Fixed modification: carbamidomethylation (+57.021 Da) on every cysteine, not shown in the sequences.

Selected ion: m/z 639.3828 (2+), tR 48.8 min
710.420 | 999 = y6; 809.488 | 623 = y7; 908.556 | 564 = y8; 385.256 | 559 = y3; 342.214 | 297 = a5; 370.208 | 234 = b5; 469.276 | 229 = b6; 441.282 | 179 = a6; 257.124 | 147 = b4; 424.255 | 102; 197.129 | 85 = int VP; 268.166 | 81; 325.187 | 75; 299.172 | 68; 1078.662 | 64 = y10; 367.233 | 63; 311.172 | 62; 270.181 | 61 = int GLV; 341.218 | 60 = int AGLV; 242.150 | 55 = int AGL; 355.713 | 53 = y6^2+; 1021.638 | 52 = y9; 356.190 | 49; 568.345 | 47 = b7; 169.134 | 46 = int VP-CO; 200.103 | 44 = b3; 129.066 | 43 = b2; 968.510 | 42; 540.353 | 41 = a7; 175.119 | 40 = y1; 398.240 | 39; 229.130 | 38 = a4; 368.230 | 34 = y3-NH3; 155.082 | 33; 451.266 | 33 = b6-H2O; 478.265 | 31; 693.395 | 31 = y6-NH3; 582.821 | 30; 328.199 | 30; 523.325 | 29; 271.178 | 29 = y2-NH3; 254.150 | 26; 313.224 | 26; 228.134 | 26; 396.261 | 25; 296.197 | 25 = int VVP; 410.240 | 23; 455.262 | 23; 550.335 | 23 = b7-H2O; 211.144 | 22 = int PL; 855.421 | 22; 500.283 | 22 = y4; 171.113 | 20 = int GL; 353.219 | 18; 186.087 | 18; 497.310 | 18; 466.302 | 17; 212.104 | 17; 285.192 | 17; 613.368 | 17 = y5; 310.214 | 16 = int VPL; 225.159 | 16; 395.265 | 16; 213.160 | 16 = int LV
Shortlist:
  GAAGLVVPLDPLR (firm, 99%)
PTMs: none | Monoisotopic mass: 1276.7503 Da | Precursor error: +0.6 ppm | Matched intensity: 82% | Bonds covered: 10 of 12 | Precursor neutral mass: 1276.751 Da | Stretches of unproven order: G1-A2, P11-L12

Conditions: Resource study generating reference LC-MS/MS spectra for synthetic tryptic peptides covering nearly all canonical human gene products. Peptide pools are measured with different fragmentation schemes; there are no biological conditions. The spectra were recorded with HCD fragmentation. The sample consists of synthetic peptides.